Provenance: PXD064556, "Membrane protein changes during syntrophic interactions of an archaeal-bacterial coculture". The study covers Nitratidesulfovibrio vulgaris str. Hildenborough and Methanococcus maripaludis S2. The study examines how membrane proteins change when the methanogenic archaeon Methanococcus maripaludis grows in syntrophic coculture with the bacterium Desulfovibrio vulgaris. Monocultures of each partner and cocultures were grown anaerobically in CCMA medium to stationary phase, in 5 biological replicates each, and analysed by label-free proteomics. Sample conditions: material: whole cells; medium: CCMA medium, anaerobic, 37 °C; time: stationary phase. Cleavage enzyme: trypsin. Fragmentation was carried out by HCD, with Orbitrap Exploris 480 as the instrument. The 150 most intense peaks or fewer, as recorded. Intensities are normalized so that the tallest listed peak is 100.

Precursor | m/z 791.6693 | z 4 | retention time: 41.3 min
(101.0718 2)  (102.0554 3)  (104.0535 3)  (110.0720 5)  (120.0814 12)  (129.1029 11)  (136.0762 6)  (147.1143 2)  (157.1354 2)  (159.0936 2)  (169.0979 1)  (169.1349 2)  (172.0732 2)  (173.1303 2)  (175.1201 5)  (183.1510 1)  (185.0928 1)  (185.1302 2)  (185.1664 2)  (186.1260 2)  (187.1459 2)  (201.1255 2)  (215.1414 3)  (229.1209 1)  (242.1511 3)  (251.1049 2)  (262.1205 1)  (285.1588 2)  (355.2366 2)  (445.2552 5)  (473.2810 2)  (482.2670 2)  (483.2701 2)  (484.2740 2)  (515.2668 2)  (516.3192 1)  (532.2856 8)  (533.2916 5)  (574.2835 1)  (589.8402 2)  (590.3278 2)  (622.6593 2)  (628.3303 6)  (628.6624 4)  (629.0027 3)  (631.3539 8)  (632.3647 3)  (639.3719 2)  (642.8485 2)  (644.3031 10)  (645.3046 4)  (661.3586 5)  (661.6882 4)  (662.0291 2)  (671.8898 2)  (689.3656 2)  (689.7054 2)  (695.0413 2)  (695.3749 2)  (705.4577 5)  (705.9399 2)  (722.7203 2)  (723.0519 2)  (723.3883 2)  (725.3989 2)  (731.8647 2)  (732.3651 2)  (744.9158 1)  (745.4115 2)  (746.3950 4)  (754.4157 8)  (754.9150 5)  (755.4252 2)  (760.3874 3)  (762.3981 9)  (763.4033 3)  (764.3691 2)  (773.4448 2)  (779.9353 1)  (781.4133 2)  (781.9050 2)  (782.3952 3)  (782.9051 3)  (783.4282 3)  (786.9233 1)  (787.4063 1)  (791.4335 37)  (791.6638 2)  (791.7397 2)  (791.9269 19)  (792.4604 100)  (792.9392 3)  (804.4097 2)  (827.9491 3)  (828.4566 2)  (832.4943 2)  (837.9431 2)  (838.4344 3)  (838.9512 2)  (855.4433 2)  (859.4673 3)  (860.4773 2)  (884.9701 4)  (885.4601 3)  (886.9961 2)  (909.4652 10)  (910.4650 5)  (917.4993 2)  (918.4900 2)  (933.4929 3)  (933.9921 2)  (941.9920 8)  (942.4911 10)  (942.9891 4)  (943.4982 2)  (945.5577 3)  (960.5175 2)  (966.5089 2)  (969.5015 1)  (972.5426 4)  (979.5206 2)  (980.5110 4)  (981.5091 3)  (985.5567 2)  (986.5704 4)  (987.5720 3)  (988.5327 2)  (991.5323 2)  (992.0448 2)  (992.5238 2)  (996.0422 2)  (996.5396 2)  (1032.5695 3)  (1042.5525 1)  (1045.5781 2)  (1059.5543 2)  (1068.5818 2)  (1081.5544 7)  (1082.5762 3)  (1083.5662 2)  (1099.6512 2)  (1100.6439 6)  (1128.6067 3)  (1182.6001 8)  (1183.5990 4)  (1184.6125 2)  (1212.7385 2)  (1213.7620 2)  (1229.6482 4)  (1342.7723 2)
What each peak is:
- y1, 175.1201
- y4, 445.2552
- y5, 532.2856
- y6, 631.3539
- y7, 762.3981
- y8, 909.4652
- y9, 980.5110
- y10, 1081.5544
- y11, 1182.6001
- b5, 515.2668
- b6, 644.3031
- b9, 966.5089
- b11^2+, 589.8402
- b12^2+, 639.3719
- b14^2+, 754.4157
- b15^2+, 827.9491
- b16^2+, 884.9701
- b17^2+, 941.9920
- b17^3+, 628.3303
- b18^2+, 991.5323
- b18^3+, 661.3586
- b19^3+, 695.0413
- y13-H2O^2+, 689.3656
- b14-H2O^2+, 745.4115
- b17-NH3^2+, 933.4929
- b20-H2O^2+, 1083.5662
- prec-NH3^4+, 787.4063
- prec^4+, 791.6638
- internal VT-CO, 173.1303
- internal VT, 201.1255
- internal FN, 262.1205
- immonium E, 102.0554
- immonium M, 104.0535
- immonium F, 120.0814
- y5 iso1, 533.2916
- b17^3+ iso1, 628.6624
- b17^3+ iso2, 629.0027
- b6 iso1, 645.3046
- b18^3+ iso1, 661.6882
- b19^3+ iso1, 695.3749
- b14^2+ iso1, 754.9150
- y7 iso1, 763.4033
- b15^2+ iso1, 828.4566
- y8 iso1, 910.4650
- b17-NH3^2+ iso1, 933.9921
- b17^2+ iso1, 942.4911
- b17^2+ iso2, 942.9891
- b17^2+ iso3, 943.4982
- y9 iso1, 981.5091
- y11 iso1, 1183.5990
- y11 iso2, 1184.6125
Candidate sequences:
* RAEGTEPPKVIVTEFNNVTTAFMVSGVNR, probability 0.99
Modified residues: none | Molecular formula: C138H223N39O44S | Precursor mass error: +11.0 ppm | Intensity explained: 37% | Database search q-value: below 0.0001 | Organism: Nitratidesulfovibrio vulgaris